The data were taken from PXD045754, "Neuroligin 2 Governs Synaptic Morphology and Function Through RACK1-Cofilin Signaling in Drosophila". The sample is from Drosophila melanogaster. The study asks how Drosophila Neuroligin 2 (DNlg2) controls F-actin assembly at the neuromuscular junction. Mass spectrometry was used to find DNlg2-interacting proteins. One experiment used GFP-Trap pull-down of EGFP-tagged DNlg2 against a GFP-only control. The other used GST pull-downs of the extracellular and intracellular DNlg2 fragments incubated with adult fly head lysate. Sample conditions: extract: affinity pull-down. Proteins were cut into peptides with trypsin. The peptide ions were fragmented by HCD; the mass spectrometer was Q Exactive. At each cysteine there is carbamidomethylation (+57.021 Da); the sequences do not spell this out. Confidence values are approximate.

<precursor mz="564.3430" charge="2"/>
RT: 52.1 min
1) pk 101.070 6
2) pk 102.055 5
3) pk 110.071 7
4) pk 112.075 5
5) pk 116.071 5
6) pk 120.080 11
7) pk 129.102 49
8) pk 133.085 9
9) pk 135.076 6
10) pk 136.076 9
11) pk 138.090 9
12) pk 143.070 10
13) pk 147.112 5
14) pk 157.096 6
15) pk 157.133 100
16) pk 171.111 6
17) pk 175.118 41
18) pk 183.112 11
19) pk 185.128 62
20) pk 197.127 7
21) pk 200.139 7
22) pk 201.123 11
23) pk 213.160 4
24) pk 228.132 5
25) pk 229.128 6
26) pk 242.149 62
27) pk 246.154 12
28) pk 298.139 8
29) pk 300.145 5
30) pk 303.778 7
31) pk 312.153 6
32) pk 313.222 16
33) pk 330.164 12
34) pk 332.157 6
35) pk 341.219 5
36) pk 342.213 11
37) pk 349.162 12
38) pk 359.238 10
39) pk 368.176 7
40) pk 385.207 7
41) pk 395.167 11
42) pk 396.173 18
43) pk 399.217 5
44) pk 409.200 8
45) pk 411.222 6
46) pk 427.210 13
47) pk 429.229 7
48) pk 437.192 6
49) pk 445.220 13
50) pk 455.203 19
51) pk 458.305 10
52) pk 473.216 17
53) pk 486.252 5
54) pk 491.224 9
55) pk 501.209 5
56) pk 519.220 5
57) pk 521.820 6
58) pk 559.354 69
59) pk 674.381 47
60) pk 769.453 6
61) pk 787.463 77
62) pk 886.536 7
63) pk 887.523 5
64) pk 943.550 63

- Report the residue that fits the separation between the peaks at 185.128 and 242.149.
  The interval measures 57.021 and matches glycine (G), residue mass 57.021.

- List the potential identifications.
  ALGVLDTVIAR - 99%

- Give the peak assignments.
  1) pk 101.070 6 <unknown>
2) pk 102.055 5 <unknown>
3) pk 110.071 7 <unknown>
4) pk 112.075 5 <unknown>
5) pk 116.071 5 <unknown>
6) pk 120.080 11 <unknown>
7) pk 129.102 49 <int GV-CO>
8) pk 133.085 9 <unknown>
9) pk 135.076 6 <unknown>
10) pk 136.076 9 <unknown>
11) pk 138.090 9 <unknown>
12) pk 143.070 10 <unknown>
13) pk 147.112 5 <unknown>
14) pk 157.096 6 <int GV>
15) pk 157.133 100 <a2>
16) pk 171.111 6 <int LG>
17) pk 175.118 41 <y1>
18) pk 183.112 11 <int TV-H2O>
19) pk 185.128 62 <b2>
20) pk 197.127 7 <unknown>
21) pk 200.139 7 <unknown>
22) pk 201.123 11 <int TV>
23) pk 213.160 4 <int VL>
24) pk 228.132 5 <unknown>
25) pk 229.128 6 <y2-NH3>
26) pk 242.149 62 <b3>
27) pk 246.154 12 <y2>
28) pk 298.139 8 <unknown>
29) pk 300.145 5 <unknown>
30) pk 303.778 7 <unknown>
31) pk 312.153 6 <int LDT-H2O>
32) pk 313.222 16 <a4>
33) pk 330.164 12 <int LDT>
34) pk 332.157 6 <unknown>
35) pk 341.219 5 <b4>
36) pk 342.213 11 <y3-NH3>
37) pk 349.162 12 <unknown>
38) pk 359.238 10 <y3>
39) pk 368.176 7 <unknown>
40) pk 385.207 7 <int GVLD>
41) pk 395.167 11 <unknown>
42) pk 396.173 18 <unknown>
43) pk 399.217 5 <unknown>
44) pk 409.200 8 <unknown>
45) pk 411.222 6 <unknown>
46) pk 427.210 13 <unknown>
47) pk 429.229 7 <int VLDT>
48) pk 437.192 6 <unknown>
49) pk 445.220 13 <unknown>
50) pk 455.203 19 <unknown>
51) pk 458.305 10 <y4>
52) pk 473.216 17 <unknown>
53) pk 486.252 5 <unknown>
54) pk 491.224 9 <unknown>
55) pk 501.209 5 <unknown>
56) pk 519.220 5 <unknown>
57) pk 521.820 6 <unknown>
58) pk 559.354 69 <y5>
59) pk 674.381 47 <y6>
60) pk 769.453 6 <b8>
61) pk 787.463 77 <y7>
62) pk 886.536 7 <y8>
63) pk 887.523 5 <unknown>
64) pk 943.550 63 <y9>

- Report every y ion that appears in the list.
  y1, y2, y3, y4, y5, y6, y7, y8 and y9.

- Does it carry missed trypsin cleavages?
  There are none.